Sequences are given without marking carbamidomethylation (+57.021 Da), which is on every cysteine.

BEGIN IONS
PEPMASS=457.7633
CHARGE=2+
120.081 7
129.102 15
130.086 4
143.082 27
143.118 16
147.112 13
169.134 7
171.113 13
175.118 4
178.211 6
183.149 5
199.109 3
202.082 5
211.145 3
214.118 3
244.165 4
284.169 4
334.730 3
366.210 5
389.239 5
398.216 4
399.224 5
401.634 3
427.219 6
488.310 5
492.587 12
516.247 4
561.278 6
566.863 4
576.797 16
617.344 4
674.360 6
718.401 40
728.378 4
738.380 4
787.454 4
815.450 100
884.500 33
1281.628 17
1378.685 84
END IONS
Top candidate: VPTEVLEK (99%)
Mass error: -0.0 ppm
Bond coverage: 6 of 7
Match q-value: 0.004
Source protein: Monocarboxylate transporter 14-like (LOC113493789, A0A7E5VH19)
Residues: 364-371
Species: Trichoplusia ni
Annotation: 129.102 (y1-H2O); 130.086 (y1-NH3); 147.112 (y1); 169.134 (a2); 389.239 (y3); 399.224 (y7-H2O²⁺); 427.219 (b4); 488.310 (y4); 617.344 (y5); 718.401 (y6); 815.450 (y7)

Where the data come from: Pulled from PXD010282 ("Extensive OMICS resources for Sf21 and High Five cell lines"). The study covers Spodoptera frugiperda and Trichoplusia ni. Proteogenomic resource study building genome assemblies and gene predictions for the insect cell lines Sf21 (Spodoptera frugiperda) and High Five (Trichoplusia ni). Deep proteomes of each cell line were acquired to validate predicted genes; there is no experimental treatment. Protease used: trypsin. Peaks come from MaxQuant's processed lists, in which most multiply charged fragments are given as 1+.